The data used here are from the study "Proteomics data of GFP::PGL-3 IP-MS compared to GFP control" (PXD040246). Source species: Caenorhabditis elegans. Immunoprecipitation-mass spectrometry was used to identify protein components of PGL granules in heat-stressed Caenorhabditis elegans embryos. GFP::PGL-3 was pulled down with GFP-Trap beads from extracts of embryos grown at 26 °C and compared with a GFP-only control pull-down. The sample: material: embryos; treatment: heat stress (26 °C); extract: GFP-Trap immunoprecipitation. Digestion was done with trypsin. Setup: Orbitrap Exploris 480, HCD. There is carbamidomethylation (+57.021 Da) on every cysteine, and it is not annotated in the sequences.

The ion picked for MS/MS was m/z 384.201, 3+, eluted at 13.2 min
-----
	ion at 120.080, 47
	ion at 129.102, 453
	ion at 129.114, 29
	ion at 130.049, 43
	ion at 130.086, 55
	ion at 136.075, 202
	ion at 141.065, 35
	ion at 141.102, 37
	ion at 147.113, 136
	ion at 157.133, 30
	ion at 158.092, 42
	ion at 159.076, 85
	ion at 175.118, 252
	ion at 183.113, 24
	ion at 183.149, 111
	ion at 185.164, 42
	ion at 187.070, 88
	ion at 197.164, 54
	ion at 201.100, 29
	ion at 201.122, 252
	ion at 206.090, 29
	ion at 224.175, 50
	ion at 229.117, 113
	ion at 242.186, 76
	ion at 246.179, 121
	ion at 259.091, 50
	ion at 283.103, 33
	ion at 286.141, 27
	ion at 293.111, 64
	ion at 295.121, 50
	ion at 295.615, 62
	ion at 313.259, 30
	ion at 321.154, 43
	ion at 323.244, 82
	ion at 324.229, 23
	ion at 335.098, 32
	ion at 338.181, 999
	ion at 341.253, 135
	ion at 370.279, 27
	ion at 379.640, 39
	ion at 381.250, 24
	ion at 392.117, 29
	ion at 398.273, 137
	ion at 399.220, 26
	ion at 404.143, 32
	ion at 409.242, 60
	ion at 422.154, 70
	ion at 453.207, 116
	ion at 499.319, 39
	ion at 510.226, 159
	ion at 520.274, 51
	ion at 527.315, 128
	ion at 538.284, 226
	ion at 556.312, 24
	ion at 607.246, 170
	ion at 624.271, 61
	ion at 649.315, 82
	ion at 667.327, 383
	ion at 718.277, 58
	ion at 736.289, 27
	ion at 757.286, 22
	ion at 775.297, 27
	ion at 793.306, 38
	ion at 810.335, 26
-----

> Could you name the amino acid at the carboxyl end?
It is arginine (R).

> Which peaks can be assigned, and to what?
y2 338.181, y1 175.118, immonium Y 136.075, y5-NH3 607.246, y4 510.226, b4 398.273, b3 341.253, b5 527.315, y3 453.207, internal-GE 187.070, internal-GE-CO 159.076, b3-H2O 323.244, b2 242.186, y5 624.271, b2-H2O 224.175, y2-NH3 321.154, y1-NH3 158.092, a5 499.319, y7-NH3 793.306, a3 313.259, immonium R 129.114, internal-VGE 286.141, a4 370.279, y6-NH3 736.289, internal-LVGE 399.220, y7 810.335, b4-NH3 381.250, b3-NH3 324.229

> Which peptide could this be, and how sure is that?
KLVGENGDYR, high